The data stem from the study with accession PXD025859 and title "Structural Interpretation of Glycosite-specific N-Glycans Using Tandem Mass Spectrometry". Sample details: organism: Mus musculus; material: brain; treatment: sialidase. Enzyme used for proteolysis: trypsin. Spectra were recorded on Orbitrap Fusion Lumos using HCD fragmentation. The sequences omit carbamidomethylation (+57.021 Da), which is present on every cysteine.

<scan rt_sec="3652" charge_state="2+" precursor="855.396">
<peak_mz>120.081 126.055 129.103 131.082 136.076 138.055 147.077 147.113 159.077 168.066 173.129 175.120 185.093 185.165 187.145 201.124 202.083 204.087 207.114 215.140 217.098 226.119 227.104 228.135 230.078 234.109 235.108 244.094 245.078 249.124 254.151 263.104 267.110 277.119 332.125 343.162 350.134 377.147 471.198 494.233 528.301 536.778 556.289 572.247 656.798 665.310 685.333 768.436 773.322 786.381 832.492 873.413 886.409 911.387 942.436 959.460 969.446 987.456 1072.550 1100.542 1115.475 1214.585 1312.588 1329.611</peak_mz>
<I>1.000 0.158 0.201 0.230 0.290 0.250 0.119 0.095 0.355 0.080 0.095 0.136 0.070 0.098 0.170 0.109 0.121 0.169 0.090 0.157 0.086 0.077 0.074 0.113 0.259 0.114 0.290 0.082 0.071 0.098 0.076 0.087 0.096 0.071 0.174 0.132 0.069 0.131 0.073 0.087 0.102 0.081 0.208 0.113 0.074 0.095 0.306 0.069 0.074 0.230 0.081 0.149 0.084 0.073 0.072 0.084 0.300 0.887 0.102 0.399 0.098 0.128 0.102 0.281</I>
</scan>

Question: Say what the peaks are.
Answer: y2+ = 147.077; y3+ = 234.109; b2+ = 215.140; b5+ = 556.289; b6+ = 685.333; b7+ = 786.381; b8+ = 873.413; b9+ = 987.456; b9++ = 494.233; b10+ = 1100.542; b11+ = 1214.585; b12+ = 1329.611; b12++ = 665.310; b3-H2O+ = 254.151; b9-H2O+ = 969.446; b12-NH3+ = 1312.588; b12-NH3++ = 656.798; a2+ = 187.145; a9+ = 959.460; a10+ = 1072.550; int. TG-CO = 131.082; int. TG = 159.077; int. SN = 202.083; int. FS-CO = 207.114; int. FS-H2O = 217.098; int. NI = 228.135; int. ND = 230.078; int. FS = 235.108; int. DF = 263.104; int. HE = 267.110; int. DFS-H2O = 332.125; int. IND = 343.162; int. DFS = 350.134; int. NDF = 377.147; int. GFHE = 471.198; imm. F = 120.081

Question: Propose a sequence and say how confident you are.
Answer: LTGFHETSNINDFSAG
Estimated confidence: 0.99

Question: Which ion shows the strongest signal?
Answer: The peak at m/z 120.081 comes from imm. F, that is, the immonium ion of phenylalanine.

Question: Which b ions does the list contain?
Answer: b2, b5, b6, b7, b8, b9, b10, b11 and b12.

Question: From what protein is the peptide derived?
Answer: Glutamine synthetase (GLUL, P15104, Homo sapiens), residues 300 to 315; the same sequence is also encoded elsewhere (other genes: 3).

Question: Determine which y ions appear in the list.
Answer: y2 and y3.